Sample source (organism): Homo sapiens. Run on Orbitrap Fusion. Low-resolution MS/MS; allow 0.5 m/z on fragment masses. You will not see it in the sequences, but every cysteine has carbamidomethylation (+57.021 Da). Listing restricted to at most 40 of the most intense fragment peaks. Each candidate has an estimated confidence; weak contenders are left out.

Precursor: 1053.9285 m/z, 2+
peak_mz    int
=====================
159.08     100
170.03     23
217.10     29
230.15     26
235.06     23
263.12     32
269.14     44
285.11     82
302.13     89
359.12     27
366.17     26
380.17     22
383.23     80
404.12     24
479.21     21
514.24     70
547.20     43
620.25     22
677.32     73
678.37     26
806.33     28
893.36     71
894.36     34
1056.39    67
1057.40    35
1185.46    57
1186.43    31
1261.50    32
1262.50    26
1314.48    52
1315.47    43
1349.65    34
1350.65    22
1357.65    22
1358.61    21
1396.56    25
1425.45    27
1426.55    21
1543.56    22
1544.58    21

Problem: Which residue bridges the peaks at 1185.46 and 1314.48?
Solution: Subtraction gives 129.02, which matches the residue mass of glutamate (E) (129.04).

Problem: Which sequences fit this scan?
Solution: WDFDTQEEYSEYMNNK[Label:13C(6)15N(2)] (99%)

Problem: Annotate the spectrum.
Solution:
ion	m/z
y2	269.14
y3	383.23
y4	514.24
y5	677.32
y6	806.33
y7	893.36
y8	1056.39
y9	1185.46
y10	1314.48
y12	1543.56
b2	302.13
y3-NH3	366.17
y11-NH3	1425.45
y5 iso1	678.37
y7 iso1	894.36
y8 iso1	1057.40
y9 iso1	1186.43
y10 iso1	1315.47
y11-NH3 iso1	1426.55
y12 iso1	1544.58

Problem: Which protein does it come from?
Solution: Protein Red (IK, Q13123), residues 481 to 496.